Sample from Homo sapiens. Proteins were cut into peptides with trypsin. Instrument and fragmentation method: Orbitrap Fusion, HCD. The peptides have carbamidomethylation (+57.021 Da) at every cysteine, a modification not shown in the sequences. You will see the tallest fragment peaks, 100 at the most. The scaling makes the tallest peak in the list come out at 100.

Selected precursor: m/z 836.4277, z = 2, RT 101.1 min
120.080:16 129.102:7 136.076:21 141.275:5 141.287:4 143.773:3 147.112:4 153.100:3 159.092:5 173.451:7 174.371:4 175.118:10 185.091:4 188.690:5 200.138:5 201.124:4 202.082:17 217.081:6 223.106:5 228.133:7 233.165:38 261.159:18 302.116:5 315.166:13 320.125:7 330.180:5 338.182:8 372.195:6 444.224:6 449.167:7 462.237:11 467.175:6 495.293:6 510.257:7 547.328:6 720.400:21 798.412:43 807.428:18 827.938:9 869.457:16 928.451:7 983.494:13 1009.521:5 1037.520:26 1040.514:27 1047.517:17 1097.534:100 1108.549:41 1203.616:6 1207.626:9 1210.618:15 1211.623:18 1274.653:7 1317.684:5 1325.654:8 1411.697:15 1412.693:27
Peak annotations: y1 at 175.12, y2 at 338.18, y6 at 798.41, y7 at 869.46, y8 at 983.49, y9 at 1040.51, y10 at 1097.53, y11 at 1210.62, y13 at 1411.70, b2 at 261.16, b4 at 462.24, b3-18 at 330.18, b4-18 at 444.22, a2 at 233.17, int. PS at 185.09, int. NI-28 at 200.14, int. IS at 201.12, int. SN at 202.08, int. NI at 228.13, int. ISN at 315.17, immonium F at 120.08, immonium Y at 136.08, y11 M+1 at 1211.62
Candidate: FISNIGGNAPSYIYR, 99%
Chemical formula: C77H114N20O22
Monoisotopic mass: 1670.8417 Da
Intensity explained: 58%
Backbone bonds with an ion: 9 of 14
Taxon: Homo sapiens
Specificity: one end was not made by the enzyme
Residues the ladder does not order: F1-I2, S3-N4, P10-I13